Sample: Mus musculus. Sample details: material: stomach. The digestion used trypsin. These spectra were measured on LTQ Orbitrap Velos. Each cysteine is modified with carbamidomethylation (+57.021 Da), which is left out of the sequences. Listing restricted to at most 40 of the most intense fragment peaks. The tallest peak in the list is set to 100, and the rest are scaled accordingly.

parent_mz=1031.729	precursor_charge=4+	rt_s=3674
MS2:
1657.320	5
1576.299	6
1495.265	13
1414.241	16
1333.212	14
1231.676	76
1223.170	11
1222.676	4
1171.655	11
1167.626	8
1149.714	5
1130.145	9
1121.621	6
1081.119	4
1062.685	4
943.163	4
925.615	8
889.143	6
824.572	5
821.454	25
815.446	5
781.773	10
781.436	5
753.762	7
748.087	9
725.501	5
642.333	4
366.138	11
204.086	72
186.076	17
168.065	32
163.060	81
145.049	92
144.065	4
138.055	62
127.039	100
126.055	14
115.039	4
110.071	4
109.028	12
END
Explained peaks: 1231.676 (Y1++), 204.086 (oxonium HexNAc), 138.055 (oxonium HexNAc fragment), 168.065 (oxonium HexNAc-2H2O), 821.454 (Y1+++), 186.076 (oxonium HexNAc-H2O), 1414.241 (Y3++), 1333.212 (Y2++), 1495.265 (Y4++), 366.138 (oxonium HexHexNAc), 1130.145 (Y0++), 925.615 (y(8)), 753.762 (Y0+++), 1576.299 (Y5++), 889.143 (Y2+++), 824.572 (y(7)), 725.501 (y(6)), 1149.714 (y(10)), 1062.685 (y(9)), 943.163 (Y3+++), 642.333 (b(5)), 144.065 (oxonium HexNAc fragment), 110.071 (imm(H))
Rank 1: WDRIAPASN[+1864.6342]VSHTVVLRPLK - 0.90
Modifications: an N-glycan of composition HexNAc2Hex9 on N9
Formula: C172H283N33O82
Theoretical neutral mass: 4122.8989 Da
Intensity explained: 52%
Protein's organism: Mus musculus